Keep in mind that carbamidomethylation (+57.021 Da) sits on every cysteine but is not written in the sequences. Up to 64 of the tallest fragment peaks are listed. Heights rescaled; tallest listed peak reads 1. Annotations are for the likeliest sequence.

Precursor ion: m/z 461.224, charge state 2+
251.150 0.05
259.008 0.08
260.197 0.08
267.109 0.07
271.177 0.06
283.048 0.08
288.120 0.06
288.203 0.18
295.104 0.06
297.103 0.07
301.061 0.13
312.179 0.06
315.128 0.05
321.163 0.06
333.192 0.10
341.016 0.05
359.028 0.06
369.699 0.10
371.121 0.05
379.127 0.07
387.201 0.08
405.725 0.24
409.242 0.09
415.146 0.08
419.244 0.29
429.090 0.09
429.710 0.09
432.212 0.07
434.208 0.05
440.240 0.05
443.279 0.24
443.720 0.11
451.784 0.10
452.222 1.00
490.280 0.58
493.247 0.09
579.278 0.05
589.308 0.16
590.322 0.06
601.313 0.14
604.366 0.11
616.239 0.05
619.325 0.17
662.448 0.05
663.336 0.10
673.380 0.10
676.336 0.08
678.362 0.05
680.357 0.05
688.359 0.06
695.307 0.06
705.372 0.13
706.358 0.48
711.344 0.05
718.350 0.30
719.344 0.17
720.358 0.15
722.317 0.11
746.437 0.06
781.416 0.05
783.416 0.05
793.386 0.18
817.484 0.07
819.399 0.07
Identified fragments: 288.203 -> y2 | 419.244 -> y3 | 490.280 -> y4 | 619.325 -> y5 | 706.358 -> y6 | 793.386 -> y7 | 271.177 -> y2-NH3 | 601.313 -> y5-H2O | 415.146 -> b4-NH3 | 616.239 -> b6-H2O | 452.222 -> precursor-H2O 2+ | 288.120 -> internal SEA
Peptide candidates: {"QSSEAMIR": "highly likely, 90%"}
Modified residues: none
Elemental formula: C36H64N12O14S
Calculated mass: 920.4386 Da
Explained intensity: 41%

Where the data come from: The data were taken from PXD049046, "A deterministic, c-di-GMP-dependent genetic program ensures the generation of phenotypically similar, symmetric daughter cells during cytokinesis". The sample was taken from Myxococcus xanthus. The study asks how the diguanylate cyclase DmxA is recruited to the cell division site in Myxococcus xanthus and how its cytokinesis-timed c-di-GMP burst yields phenotypically similar daughter cells. Proximity labelling with miniTurbo-tagged baits (DmxA, FtsK) versus an sfGFP-miniTurbo control was used in cephalexin-treated cells to find divisome partners. Sample conditions: material: cells; treatment: biotin 100 µM and cephalexin 35 µg/ml; time: 4 h; medium: 1% CTT liquid medium; extract: streptavidin enrichment of biotinylated proteins, on-bead tryptic digest. The proteins underwent trypsin digestion. Instrument and fragmentation method: Orbitrap Exploris 480, HCD.